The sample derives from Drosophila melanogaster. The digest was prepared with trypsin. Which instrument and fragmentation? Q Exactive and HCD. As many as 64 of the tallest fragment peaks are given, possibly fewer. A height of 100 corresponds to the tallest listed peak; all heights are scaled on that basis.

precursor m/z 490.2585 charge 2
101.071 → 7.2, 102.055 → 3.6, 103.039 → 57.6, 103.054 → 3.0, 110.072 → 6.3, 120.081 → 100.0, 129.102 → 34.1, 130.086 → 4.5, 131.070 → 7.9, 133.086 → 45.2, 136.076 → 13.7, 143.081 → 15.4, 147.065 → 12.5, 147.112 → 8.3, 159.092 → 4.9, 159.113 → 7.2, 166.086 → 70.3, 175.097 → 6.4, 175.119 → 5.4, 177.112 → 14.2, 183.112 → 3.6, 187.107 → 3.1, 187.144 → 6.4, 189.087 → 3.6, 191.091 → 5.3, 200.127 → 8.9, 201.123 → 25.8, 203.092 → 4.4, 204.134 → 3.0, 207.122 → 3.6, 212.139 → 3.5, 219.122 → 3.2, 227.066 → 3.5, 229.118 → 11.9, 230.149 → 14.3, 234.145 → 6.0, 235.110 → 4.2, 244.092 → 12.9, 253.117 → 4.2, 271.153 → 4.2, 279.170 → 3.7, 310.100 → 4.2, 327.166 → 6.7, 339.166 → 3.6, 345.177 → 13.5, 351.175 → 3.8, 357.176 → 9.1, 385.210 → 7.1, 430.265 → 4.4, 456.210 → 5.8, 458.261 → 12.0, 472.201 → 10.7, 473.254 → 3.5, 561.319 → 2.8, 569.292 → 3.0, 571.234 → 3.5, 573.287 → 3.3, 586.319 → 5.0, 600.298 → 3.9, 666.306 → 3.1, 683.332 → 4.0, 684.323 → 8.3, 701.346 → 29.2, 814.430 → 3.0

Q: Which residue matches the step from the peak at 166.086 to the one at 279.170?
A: That is a gap of 113.084, so it matches leucine or isoleucine (L/I) (residue mass 113.084).

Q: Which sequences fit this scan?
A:
#1 TKDIQDLF (prob. 0.99)

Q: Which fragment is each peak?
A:
120.081 → imm. F
166.086 → y_1
701.346 → b_6
230.149 → b_2
345.177 → b_3
458.261 → b_4
472.201 → int DIQD
357.176 → int DIQ
684.323 → b_6-NH3
101.071 → imm. Q
327.166 → b_3-H2O
586.319 → b_5
430.265 → a_4
683.332 → b_6-H2O
351.175 → b_6++
279.170 → y_2
212.139 → b_2-H2O
814.430 → b_7
569.292 → b_5-NH3

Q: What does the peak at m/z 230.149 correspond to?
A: m/z 230.149 is assigned as b_2, that is, the first 2 residues (TK), charge 1+.

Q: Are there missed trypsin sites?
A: Missed sites: 1, after K2.

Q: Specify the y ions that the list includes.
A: y1 and y2.

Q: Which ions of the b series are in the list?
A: b2, b3, b4, b5, b6 and b7.